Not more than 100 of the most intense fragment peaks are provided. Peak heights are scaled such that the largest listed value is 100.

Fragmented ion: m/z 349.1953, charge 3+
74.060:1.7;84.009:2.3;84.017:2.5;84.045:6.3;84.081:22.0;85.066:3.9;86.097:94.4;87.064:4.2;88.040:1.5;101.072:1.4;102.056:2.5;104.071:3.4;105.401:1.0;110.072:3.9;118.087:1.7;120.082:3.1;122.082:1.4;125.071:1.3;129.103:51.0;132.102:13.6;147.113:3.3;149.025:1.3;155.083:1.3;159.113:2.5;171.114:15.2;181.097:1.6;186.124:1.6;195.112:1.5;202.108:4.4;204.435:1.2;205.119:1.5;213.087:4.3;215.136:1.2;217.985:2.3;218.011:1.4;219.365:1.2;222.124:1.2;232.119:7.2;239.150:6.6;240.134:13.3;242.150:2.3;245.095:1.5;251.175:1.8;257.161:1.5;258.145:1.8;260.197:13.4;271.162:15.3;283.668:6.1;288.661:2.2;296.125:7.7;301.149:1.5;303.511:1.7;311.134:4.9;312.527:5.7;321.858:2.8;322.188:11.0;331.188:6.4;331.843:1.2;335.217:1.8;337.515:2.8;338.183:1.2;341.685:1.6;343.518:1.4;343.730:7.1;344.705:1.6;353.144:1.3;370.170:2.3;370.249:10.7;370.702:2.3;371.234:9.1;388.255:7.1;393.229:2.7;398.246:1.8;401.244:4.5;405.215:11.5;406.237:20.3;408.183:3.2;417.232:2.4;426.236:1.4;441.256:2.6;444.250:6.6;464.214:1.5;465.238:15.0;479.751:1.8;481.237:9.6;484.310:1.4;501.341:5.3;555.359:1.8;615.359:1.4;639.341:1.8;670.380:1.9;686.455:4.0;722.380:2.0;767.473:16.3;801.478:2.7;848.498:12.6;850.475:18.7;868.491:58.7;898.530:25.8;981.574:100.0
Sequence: M(+15.99)PDGKIQKL
Est. probability: 99%
Modifications: oxidation on M1; Molecular formula: C45H80N12O14S; Explained intensity: 35%; Bond coverage: 7 of 8; Protein match: Phenylalanine--tRNA ligase beta subunit (FARSB, Q9NSD9); Neutral mass: 1044.564 Da; Order not shown by the fragments: G4-K5
Peak assignments: y1 132.102, y2 260.197, y3 388.255, y4 501.341, y4^2 251.175, y6 686.455, y6^2 343.730, y7 801.478, y7^2 401.244, y8 898.530, b2 245.095, y3-17 371.234, y4-17 484.310, y6-17^2 335.217, y8-17^2 441.256, b2-64 181.097, b3-64 296.125, b4-64 353.144, b5-64 481.237, b7-64 722.380, b8-64 850.475, parent-17^3 343.518, internal DGK 301.149, internal PDGKIQ 639.341, Imm-Q-17 84.045, Imm-K-17 84.081, Imm-L/I 86.097, Imm-D 88.040, Imm-Q 101.072

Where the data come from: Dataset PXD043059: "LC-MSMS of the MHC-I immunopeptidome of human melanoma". This one is from Homo sapiens. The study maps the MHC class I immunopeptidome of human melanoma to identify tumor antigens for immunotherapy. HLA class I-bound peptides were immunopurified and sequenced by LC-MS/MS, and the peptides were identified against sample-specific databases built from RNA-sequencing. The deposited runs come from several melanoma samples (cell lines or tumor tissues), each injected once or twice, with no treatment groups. Sample conditions: extract: MHC class I immunoprecipitated peptides. No protease step here; the peptides were measured undigested. Spectra were acquired on orbitrap.